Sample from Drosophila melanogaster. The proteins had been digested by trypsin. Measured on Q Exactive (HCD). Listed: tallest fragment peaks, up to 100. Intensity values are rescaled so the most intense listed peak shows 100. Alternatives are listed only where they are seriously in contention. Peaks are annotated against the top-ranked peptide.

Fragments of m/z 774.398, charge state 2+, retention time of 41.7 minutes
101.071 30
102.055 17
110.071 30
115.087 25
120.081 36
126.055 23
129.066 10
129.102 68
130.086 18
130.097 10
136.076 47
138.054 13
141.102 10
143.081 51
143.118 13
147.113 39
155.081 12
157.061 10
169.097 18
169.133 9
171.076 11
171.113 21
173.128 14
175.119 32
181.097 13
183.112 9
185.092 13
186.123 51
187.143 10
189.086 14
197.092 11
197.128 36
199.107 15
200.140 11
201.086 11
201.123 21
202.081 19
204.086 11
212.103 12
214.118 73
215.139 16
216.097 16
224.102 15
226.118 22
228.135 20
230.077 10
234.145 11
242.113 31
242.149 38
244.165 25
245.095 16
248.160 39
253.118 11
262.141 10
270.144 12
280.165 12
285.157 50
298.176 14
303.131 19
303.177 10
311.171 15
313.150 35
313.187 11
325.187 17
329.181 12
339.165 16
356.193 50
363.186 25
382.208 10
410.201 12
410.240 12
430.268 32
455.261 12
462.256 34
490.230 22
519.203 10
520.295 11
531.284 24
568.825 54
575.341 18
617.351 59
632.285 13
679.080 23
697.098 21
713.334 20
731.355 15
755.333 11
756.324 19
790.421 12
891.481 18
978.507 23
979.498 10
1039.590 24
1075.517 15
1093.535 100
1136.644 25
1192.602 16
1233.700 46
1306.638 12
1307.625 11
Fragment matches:
147.113	y1
248.160	y2
363.186	y3
462.256	y4
575.341	y5
790.421	y7
891.481	y8
978.507	y9
1093.535	y10
1192.602	y11
1306.638	y12
143.081	b2
242.149	b3
356.193	b4
455.261	b5
129.102	y1-H2O
130.086	y1-NH3
1075.517	y10-H2O
339.165	b4-NH3
115.087	a2
285.157	int. AVN
311.171	int. SQI-H2O
313.187	int. VNV
329.181	int. SQI
101.071	Q immonium
Sequence: AAVNVN[Deamidated]STSQIVDTK, probability 99%
Elemental formula: C64H110N18O26; Monoisotopic mass: 1546.7839 Da; Matched intensity: 34%; Cleavages seen: 12 of 14; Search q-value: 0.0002; Taxon: Drosophila melanogaster; Neutral mass: 1546.781 Da